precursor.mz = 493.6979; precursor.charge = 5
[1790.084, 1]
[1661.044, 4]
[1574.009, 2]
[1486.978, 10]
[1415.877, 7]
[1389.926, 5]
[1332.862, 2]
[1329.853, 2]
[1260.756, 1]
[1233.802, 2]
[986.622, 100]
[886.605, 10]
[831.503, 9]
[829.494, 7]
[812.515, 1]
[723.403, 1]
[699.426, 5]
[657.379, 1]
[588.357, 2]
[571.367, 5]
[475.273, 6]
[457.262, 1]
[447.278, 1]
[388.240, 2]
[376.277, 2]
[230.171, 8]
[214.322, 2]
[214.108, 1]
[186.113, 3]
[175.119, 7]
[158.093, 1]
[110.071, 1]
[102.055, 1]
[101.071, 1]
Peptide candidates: {"[+229.1629]-ASSLSESSPPK[+229.1629]AMK[+229.1629]K[+229.1629]": "high, 99%"}
Mods: a TMT 6/10/11-plex tag on the N-terminus, a TMT 6/10/11-plex tag on K11, a TMT 6/10/11-plex tag on K14 and a TMT 6/10/11-plex tag on K15
Calculated mass: 2463.4542 Da
Mass error: -0.4 ppm
Bond coverage: 9 of 14
Protein's organism: Homo sapiens
Peak assignments: y7+ = 1486.98; whole tag = 230.17; b3+ = 475.27; y6+ = 1389.93; y9+ = 1661.04; y8+ = 1574.01; b4+ = 588.36; y1+ = 376.28; b2+ = 388.24; imm. E = 102.06; b3-H2O+ = 457.26; a3+ = 447.28; b5-H2O+ = 657.38; y10+ = 1790.08

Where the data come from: Taxonomy: Homo sapiens. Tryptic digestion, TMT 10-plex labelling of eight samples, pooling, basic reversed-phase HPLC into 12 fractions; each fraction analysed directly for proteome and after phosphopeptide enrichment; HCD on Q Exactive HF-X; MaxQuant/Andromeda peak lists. Sample details: strain: iPSC line with NKX2-1 GFP and SFTPC tdTomato reporters; material: iPSC-derived alveolar epithelial type 2 cells; genotype: doxycycline-inducible KRAS G12D in AAVS1; extract: whole proteome; tmt mix: doxycycline vs vehicle. Proteolytic enzyme: trypsin. The instrument was Q Exactive HF-X. Charge deconvolution was applied to those fragments whose charge was readable.